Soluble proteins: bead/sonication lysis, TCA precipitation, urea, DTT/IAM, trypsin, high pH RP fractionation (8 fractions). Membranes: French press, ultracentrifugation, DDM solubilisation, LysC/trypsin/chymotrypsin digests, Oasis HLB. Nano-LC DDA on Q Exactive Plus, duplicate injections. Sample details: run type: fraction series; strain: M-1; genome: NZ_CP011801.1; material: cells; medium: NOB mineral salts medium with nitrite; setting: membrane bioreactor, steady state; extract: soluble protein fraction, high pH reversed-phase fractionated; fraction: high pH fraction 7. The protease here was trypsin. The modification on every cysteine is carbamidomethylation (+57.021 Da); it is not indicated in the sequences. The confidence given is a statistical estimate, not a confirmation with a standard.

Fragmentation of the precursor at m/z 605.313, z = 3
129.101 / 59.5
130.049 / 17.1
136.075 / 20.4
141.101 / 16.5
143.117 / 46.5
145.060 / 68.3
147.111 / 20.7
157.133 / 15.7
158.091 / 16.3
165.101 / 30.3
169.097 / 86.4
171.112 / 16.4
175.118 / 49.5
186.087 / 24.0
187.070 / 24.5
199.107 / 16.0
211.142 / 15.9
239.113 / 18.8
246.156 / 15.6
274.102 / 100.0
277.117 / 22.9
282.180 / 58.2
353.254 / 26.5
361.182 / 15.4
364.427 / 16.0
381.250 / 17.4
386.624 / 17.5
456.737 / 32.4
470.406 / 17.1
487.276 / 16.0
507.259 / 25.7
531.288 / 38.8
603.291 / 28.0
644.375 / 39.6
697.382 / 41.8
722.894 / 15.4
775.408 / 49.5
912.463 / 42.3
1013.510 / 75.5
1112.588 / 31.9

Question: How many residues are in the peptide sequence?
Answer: The peptide has 17 residues.

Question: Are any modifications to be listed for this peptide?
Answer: Nope.

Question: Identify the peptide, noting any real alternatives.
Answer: SGEFPALVTHMIAVGER
Match confidence: 99%

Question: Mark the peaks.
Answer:
ion	m/z
internal PA-CO	141.101
internal AV-CO	143.117
b2	145.060
y1-NH3	158.091
internal PA	169.097
internal AV	171.112
y1	175.118
internal GE	187.070
internal TH	239.113
b3	274.102
internal EF	277.117
internal PAL	282.180
y3	361.182
internal PALV	381.250
y8 2+	456.737
y9 2+	507.259
y5	531.288
y6	644.375
y13 2+	697.382
y7	775.408
y8	912.463
y9	1013.510
y10	1112.588

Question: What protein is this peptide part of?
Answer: General secretion pathway protein F (gspF, A0A0K2GC48), residues 333 to 349.